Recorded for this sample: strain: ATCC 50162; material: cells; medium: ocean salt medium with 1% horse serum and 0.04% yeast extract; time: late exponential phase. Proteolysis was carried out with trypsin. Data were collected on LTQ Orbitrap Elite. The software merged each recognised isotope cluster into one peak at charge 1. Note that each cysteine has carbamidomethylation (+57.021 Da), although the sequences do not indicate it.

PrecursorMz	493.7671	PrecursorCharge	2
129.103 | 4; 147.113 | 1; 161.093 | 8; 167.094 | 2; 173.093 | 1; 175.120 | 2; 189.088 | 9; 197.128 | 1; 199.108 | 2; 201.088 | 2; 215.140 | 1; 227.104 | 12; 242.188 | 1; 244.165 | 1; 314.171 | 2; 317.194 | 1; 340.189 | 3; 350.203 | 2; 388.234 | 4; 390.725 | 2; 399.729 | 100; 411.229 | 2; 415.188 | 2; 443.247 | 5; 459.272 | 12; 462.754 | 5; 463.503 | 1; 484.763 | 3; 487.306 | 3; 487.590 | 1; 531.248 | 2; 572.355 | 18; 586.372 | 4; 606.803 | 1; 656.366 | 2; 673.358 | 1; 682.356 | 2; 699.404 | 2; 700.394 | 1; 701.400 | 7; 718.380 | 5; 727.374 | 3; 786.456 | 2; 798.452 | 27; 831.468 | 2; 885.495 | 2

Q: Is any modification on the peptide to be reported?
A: Nope.

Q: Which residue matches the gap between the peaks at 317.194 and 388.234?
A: Here the gap is 71.040, a match for alanine (A) with its residue mass of 71.037.

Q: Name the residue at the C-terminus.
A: Arginine, written R.

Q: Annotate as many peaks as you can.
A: 175.120 (y1); 317.194 (y3); 388.234 (y4); 459.272 (y5); 572.355 (y6); 701.400 (y7); 798.452 (y8); 399.729 (y8++); 885.495 (y9); 443.247 (y9++); 189.088 (b2); 415.188 (b4); 390.725 (y8-H2O++); 161.093 (a2); 484.763 (prec-H2O++); 199.108 (int PE-CO); 227.104 (int PE); 314.171 (int EIA); 340.189 (int PEI); 411.229 (int PEIA)

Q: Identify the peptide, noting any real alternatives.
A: TSPEIAAAAR
P(correct): 99%

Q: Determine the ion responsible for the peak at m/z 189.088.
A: m/z 189.088 = b2; the first 2 residues (TS), charge 1+.